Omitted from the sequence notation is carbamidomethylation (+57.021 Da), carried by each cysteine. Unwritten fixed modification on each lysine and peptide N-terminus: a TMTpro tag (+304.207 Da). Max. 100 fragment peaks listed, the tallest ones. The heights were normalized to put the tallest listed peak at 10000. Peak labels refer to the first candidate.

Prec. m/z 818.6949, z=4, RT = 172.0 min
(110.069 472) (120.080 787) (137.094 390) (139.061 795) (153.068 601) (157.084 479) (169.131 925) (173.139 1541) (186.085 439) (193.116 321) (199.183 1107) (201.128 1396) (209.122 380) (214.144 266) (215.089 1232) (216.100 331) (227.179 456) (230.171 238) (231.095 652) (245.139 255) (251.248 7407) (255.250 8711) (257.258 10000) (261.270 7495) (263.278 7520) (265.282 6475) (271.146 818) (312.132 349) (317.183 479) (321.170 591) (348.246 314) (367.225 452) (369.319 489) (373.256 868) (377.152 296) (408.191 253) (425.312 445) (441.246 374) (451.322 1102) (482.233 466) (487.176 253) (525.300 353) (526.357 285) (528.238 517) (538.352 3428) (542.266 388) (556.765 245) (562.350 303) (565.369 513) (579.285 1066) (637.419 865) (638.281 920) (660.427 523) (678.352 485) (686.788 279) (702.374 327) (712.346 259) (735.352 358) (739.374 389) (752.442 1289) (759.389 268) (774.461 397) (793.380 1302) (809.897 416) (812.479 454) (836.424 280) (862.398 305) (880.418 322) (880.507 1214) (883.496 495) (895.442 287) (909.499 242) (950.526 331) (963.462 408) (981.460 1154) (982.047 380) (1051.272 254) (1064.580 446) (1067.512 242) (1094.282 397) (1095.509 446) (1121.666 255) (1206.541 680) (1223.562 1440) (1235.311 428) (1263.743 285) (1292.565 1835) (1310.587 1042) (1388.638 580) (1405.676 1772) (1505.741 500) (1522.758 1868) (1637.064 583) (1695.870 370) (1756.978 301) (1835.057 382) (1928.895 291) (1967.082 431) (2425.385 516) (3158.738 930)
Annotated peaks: 451.322 (y1), 538.352 (y2), 637.419 (y3), 752.442 (y4), 880.507 (y5), 579.285 (b3), 678.352 (b4), 793.380 (b5), 880.418 (b6), 981.460 (b7), 1095.509 (b8), 1223.562 (b9), 1310.587 (b10), 1522.758 (b12), 862.398 (b6-18), 963.462 (b7-18), 1206.541 (b9-17), 1292.565 (b10-18), 1405.676 (b11-18), 1505.741 (b12-17), 1067.512 (a8)
Best match: GGCVDSTNQSLVLLLMTLGQQDVSK
Estimated probability: 99%
Alternatives: -
Error: +1.7 ppm | Matched intensity: 22% | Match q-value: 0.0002 | Neutral mass: 3270.750 Da

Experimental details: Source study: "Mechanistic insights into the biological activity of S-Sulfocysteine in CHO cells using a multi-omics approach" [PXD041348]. Sample species: Cricetulus griseus. Experimental condition: run type: fraction series; strain: CHO-K1 GS; material: cells; extract: tryptic peptides, high pH reversed-phase fraction; fraction: fraction 4. Digestion protease: trypsin. The experiment used timsTOF Pro as its mass spectrometer.